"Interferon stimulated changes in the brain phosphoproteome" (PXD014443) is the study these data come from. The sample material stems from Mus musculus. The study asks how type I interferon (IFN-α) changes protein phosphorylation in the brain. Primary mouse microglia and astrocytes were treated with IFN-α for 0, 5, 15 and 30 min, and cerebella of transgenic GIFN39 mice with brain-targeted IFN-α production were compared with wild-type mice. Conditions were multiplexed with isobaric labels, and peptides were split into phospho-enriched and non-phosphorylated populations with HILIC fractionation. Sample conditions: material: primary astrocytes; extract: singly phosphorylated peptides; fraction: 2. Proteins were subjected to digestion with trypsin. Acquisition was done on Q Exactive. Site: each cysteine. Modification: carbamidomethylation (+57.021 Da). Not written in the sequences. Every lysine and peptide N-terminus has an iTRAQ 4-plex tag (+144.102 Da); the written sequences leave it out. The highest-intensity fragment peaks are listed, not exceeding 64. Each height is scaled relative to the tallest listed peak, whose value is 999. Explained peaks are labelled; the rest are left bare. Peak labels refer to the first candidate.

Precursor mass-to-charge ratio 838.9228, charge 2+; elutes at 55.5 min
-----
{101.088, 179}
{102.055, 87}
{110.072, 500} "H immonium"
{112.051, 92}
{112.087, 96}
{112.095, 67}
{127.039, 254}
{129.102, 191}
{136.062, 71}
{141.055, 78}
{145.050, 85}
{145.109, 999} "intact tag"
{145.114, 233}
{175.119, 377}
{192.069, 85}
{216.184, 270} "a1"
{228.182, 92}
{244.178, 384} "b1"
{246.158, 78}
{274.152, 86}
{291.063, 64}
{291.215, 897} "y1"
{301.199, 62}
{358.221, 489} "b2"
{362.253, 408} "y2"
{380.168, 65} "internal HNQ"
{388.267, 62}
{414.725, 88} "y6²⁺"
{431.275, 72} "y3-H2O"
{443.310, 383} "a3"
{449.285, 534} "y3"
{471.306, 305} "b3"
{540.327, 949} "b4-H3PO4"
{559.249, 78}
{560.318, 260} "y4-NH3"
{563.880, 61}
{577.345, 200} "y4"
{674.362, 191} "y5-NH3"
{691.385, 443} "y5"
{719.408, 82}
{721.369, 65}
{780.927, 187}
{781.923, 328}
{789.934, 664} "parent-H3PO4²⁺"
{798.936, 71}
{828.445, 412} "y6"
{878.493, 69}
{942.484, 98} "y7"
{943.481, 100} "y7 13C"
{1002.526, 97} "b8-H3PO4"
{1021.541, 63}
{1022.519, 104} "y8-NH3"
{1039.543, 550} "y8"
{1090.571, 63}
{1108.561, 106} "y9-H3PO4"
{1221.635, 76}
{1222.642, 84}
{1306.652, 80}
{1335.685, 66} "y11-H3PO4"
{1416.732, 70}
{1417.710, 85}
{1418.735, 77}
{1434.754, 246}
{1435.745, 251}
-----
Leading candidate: VNLS[Phospho]PNHNQSAK - high
Modified residues: phosphorylation on S4 | Calculated mass: 1675.8287 Da | Bonds covered: 11 of 11 | Protein's organism: Mus musculus